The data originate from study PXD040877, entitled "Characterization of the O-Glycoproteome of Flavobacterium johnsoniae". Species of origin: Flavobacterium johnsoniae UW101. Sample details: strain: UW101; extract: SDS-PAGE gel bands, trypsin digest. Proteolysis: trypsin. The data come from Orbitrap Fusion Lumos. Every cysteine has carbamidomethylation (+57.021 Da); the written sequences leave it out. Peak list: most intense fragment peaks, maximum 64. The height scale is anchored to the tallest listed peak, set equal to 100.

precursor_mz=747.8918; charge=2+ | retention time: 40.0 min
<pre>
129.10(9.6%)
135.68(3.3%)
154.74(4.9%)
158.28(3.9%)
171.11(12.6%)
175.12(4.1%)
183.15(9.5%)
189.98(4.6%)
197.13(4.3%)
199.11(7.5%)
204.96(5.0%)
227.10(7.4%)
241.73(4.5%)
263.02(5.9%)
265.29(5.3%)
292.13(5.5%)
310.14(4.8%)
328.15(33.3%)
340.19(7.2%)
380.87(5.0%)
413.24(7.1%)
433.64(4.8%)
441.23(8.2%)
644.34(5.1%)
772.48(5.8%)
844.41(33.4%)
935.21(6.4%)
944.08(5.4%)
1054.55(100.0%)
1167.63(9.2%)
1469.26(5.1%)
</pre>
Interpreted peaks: y1 +R (175.12) | y7 (844.41) | y9 +PI (1054.55) | y10 +L (1167.63) | b2 +TP (199.11) | b3 +E (328.15) | b4 +L (441.23) | b3-H2O (310.14) | a2 (171.11) | a4 (413.24) | int PE (227.10) | int PEL (340.19)
Assignment: TPELPIPSNELER, 0.90
Modified residues: none | Molecular formula: C65H107N17O23 | Precursor mass error: -2.4 ppm | Explained intensity: 69% | Bond coverage: 5 of 12 | Protein match: Sensory/regulatory protein RpfC (Fjoh_3925, A5FCZ0) | Residues whose order the peaks leave open: T1-P2, P5-I6, P7-E12